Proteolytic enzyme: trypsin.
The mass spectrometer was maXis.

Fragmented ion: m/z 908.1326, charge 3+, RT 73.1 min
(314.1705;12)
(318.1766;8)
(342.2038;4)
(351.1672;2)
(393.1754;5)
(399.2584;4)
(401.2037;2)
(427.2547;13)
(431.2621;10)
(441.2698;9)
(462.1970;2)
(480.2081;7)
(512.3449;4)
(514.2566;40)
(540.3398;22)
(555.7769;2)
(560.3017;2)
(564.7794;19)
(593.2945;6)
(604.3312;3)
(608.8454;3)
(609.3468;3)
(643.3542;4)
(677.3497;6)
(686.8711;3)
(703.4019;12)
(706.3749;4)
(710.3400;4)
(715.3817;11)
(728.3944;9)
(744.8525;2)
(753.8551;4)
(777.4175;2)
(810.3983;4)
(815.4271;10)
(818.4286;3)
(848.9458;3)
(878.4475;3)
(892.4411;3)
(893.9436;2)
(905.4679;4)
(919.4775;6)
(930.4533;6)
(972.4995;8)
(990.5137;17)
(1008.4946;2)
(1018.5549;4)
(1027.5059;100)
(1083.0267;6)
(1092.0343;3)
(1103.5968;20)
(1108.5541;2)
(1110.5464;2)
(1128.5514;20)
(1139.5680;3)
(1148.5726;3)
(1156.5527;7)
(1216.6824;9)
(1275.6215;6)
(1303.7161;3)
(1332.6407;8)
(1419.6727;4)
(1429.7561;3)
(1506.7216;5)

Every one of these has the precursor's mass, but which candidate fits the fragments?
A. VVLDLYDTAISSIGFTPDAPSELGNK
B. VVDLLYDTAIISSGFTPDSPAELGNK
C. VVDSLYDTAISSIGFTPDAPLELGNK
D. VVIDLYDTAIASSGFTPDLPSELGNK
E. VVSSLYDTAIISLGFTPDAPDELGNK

Candidate B, VVDLLYDTAIISSGFTPDSPAELGNK. Matched fragment ions of the b and y series: 21 for A, 28 for B, 6 for C, 14 for D and 4 for E.

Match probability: 99%
Peak annotations: 314.1705 b3; 318.1766 y3; 342.2038 int. DLL; 393.1754 int. SGFT; 399.2584 a4; 401.2037 int. DTAI; 427.2547 b4; 431.2621 y4; 441.2698 int. VDLL; 512.3449 a5; 514.2566 y10++; 540.3398 b5; 555.7769 y11-H2O++; 560.3017 y5; 564.7794 y11++; 703.4019 b6; 710.3400 y14++; 728.3944 y7; 744.8525 y15-H2O++; 753.8551 y15++; 810.3983 y16++; 815.4271 y8; 818.4286 b7; 893.9436 y18-NH3++; 919.4775 b8; 930.4533 y9; 972.4995 b9-H2O; 990.5137 b9; 1027.5059 y10; 1083.0267 y21-H2O++; 1092.0343 y21++; 1103.5968 b10; 1110.5464 y11-H2O; 1128.5514 y11; 1139.5680 y22-H2O++; 1148.5726 y22++; 1216.6824 b11; 1275.6215 y12; 1303.7161 b12; 1332.6407 y13; 1419.6727 y14; 1429.7561 b14-H2O